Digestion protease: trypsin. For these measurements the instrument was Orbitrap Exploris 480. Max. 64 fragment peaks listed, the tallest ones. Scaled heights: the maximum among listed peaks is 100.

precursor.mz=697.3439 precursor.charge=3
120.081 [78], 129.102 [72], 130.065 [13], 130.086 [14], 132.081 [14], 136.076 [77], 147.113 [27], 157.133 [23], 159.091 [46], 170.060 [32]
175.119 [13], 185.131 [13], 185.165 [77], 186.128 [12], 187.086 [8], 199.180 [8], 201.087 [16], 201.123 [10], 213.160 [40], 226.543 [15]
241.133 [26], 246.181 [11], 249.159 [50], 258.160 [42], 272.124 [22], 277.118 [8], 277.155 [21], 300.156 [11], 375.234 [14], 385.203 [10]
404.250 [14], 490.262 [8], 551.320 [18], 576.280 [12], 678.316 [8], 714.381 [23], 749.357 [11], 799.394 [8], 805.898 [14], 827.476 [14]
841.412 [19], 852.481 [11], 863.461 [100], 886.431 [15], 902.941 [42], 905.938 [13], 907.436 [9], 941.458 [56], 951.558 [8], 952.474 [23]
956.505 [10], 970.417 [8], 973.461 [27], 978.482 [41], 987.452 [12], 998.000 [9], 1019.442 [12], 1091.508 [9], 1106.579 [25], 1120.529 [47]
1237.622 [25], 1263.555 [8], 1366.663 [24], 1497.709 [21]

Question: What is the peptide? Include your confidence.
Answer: WVSERAEEFELYFGTVK
Probability: 99%

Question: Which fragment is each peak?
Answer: y(1) +K = 147.11; y(2) +V = 246.18; y(4) +GT = 404.25; y(5) +F = 551.32; y(6) +Y = 714.38; y(8) +EL = 956.51; y(15)^2+ = 902.94; y(16)^2+ +V = 952.47; b(8) = 987.45; b(10) +FE = 1263.56; y(1)-H2O = 129.10; y(1)-NH3 = 130.09; b(8)-NH3 = 970.42; a(2) = 258.16; imm F = 120.08; imm Y = 136.08; imm W = 159.09

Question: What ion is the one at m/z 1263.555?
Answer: That peak, m/z 1263.555, is b(10): the first 10 residues (WVSERAEEFE), charge 1+.

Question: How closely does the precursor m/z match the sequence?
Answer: Expected m/z 697.3458; deviation -2.8 ppm.

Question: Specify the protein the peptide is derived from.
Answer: Fibronectin type-III domain-containing protein (Ferpe_1845, H9UEF3), residues 670 to 686.